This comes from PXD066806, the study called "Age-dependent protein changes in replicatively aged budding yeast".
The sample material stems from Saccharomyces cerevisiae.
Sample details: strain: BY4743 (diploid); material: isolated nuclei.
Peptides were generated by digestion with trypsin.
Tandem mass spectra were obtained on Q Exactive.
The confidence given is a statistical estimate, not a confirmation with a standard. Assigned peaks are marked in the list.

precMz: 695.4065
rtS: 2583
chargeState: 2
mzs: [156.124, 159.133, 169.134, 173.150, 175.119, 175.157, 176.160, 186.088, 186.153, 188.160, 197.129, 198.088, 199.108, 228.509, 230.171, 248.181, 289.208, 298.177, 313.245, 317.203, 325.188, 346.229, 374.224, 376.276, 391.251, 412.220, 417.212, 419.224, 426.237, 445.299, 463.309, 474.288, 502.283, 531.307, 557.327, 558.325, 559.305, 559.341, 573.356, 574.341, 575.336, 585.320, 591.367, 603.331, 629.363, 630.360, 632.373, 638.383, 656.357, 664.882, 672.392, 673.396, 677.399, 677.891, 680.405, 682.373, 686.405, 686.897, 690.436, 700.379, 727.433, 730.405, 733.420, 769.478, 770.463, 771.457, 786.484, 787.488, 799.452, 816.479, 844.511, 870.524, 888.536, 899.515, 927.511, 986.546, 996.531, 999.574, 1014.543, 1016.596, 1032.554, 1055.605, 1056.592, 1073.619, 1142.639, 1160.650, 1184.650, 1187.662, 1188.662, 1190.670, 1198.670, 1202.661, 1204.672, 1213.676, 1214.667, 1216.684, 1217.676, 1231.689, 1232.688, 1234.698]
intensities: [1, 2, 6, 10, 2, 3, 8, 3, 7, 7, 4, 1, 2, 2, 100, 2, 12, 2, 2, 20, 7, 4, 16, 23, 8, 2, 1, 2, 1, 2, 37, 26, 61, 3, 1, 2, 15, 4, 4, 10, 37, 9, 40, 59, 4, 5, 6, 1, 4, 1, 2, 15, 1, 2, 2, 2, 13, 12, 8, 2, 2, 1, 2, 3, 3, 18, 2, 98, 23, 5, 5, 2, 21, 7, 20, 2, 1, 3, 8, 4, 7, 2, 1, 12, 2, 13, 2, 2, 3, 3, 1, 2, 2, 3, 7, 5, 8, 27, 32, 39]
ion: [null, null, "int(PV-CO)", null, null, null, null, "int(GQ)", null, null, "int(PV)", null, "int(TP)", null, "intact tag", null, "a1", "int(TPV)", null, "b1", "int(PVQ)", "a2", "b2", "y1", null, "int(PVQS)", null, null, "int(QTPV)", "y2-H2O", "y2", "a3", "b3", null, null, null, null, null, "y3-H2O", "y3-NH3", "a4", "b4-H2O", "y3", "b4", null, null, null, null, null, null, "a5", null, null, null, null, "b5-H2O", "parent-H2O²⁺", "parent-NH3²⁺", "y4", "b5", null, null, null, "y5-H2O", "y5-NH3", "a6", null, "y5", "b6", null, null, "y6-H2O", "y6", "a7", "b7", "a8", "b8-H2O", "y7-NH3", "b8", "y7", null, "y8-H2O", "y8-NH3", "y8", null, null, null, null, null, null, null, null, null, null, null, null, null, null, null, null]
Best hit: (tmt)-SGQTPVQSK(tmt)
Est. probability: 0.99
Molecular formula: C54[13C]8H106N14[15N]2O19
Calculated mass: 1388.8029 Da
Intensity explained: 72%
Backbone bonds with an ion: 8 of 8
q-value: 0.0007
Measured neutral mass: 1388.798 Da
Specificity: one end was not made by the enzyme
Order not shown by the fragments: none